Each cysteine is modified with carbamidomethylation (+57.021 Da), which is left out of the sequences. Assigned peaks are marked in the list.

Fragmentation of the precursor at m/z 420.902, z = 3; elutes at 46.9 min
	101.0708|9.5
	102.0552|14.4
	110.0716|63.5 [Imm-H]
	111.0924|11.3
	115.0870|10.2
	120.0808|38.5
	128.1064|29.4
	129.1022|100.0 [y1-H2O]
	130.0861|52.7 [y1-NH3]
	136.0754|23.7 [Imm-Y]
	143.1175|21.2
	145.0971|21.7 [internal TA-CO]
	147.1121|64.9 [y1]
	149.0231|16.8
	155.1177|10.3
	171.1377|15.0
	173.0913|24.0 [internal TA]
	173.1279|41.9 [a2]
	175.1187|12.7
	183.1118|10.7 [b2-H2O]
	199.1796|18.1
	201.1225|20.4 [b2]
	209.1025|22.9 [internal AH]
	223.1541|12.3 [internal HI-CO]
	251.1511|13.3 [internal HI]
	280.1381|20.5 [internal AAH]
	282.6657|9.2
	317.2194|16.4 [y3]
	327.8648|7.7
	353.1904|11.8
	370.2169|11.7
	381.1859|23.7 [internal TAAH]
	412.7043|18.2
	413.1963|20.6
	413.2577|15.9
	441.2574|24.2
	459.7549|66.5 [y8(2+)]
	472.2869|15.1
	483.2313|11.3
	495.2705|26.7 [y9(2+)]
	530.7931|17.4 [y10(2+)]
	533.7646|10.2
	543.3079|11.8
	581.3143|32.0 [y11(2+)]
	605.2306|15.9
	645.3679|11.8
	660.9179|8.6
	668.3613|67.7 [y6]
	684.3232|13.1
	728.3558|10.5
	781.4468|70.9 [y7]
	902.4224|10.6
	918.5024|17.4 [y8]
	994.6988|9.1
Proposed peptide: VTAAHISTYGIK
P(correct): 0.99
Modified residues: none
Theoretical neutral mass: 1259.6874 Da
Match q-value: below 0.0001
Species: Bacillus atrophaeus
Residues whose order the peaks leave open: S7-Y9, G10-I11

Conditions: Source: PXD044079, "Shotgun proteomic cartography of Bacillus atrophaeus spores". The specimen is from Bacillus atrophaeus ATCC 9372. Digested with trypsin. What were the spectra measured on? Q Exactive HF.